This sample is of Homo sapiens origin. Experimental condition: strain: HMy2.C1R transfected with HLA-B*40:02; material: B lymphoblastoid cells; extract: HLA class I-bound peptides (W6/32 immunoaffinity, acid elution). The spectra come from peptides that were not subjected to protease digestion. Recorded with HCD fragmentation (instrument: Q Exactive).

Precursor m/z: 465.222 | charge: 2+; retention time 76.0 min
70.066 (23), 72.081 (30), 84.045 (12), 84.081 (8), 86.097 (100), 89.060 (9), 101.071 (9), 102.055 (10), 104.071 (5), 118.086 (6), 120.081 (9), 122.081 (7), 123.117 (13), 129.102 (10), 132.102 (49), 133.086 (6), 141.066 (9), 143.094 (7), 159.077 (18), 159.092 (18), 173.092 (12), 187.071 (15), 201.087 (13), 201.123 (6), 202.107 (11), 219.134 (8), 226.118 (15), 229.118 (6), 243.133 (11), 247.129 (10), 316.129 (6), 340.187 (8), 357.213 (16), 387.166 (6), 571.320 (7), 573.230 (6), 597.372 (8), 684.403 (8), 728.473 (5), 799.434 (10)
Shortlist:
1. GEWEAPQI (0.80)
Labelled peaks:
70.066 23 Imm-P
72.081 30 unassigned
84.045 12 Imm-E-H2O
84.081 8 unassigned
86.097 100 Imm-L/I
89.060 9 unassigned
101.071 9 Imm-Q
102.055 10 Imm-E
104.071 5 unassigned
118.086 6 unassigned
120.081 9 unassigned
122.081 7 unassigned
123.117 13 unassigned
129.102 10 unassigned
132.102 49 y1
133.086 6 unassigned
141.066 9 unassigned
143.094 7 unassigned
159.077 18 a2
159.092 18 Imm-W
173.092 12 internal EA-CO
187.071 15 b2
201.087 13 internal EA
201.123 6 unassigned
202.107 11 unassigned
219.134 8 unassigned
226.118 15 internal PQ
229.118 6 unassigned
243.133 11 y2-NH3
247.129 10 unassigned
316.129 6 internal EW
340.187 8 y3-NH3
357.213 16 y3
387.166 6 internal WEA
571.320 7 unassigned
573.230 6 b5
597.372 8 unassigned
684.403 8 unassigned
728.473 5 unassigned
799.434 10 unassigned